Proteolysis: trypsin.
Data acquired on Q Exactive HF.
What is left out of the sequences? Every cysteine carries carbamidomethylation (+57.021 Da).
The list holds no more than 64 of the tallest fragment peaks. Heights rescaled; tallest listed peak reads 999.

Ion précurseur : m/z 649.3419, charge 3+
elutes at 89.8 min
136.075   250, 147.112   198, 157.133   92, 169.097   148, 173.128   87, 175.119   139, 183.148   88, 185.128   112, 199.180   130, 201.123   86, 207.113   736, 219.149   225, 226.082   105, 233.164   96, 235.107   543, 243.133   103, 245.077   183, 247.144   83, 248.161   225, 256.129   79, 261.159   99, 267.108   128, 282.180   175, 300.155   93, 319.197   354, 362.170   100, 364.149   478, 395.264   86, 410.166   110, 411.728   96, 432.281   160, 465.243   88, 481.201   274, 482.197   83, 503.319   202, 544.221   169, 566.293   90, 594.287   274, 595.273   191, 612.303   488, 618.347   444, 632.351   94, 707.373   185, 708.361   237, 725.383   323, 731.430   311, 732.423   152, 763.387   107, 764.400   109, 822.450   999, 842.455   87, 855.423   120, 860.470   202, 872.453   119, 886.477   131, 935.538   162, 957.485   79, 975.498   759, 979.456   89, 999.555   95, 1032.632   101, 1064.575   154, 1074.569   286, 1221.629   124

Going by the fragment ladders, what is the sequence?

The precursor at m/z 649.3419 with charge 3+ has a neutral mass of 1945.004 Da.

y series (read from the C-terminus; start 19.018, water plus a proton):
y1 147.112: +128.094 = K
y2 248.161: +101.049 = T
y3 319.197: +71.036 = A
y4 432.281: +113.084 = L/I
y5 503.319: +71.038 = A
y6 618.347: +115.028 = D
y7 731.430: +113.083 = L/I
y8 860.470: +129.040 = E
y9 975.498: +115.028 = D
y10 1074.569: +99.071 = V
y11 1221.629: +147.060 = F
End of the y ladder to MH+: 724.38 = a gap of unknown composition

The b series goes from the N-terminus, and its starting value is a proton (1.007):
b(n) 612.303: +611.296 = a gap of unknown composition
b(n) 725.383: +113.080 = L/I
b(n) 872.453: +147.070 = F

From these steps alone: <gap 611.296>LFVDELDALATK. Read L as L or I.

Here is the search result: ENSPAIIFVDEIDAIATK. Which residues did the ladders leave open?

- ENSPAI: calculated 611.291, observed 611.296
Whole peptide: calculated 1945.004 Da, measured 1945.004.

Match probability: 99%
Peak labels: 147.112 is y1, 248.161 is y2, 319.197 is y3, 432.281 is y4, 503.319 is y5, 618.347 is y6, 731.430 is y7, 860.470 is y8, 975.498 is y9, 1074.569 is y10, 1221.629 is y11, 612.303 is b6, 725.383 is b7, 872.453 is b8, 842.455 is y8-H2O, 957.485 is y9-H2O, 226.082 is b2-H2O, 410.166 is b4-H2O, 481.201 is b5-H2O, 594.287 is b6-H2O, 595.273 is b6-NH3, 707.373 is b7-H2O, 708.361 is b7-NH3, 855.423 is b8-NH3, 157.133 is int AI-CO, 169.097 is int PA, 185.128 is int AI, 219.149 is int FV-CO, 233.164 is int IF-CO, 243.133 is int EI, 245.077 is int DE, 247.144 is int FV, 256.129 is int SPA, 261.159 is int IF, 282.180 is int PAI, 300.155 is int IDA, 362.170 is int FVD, 395.264 is int PAII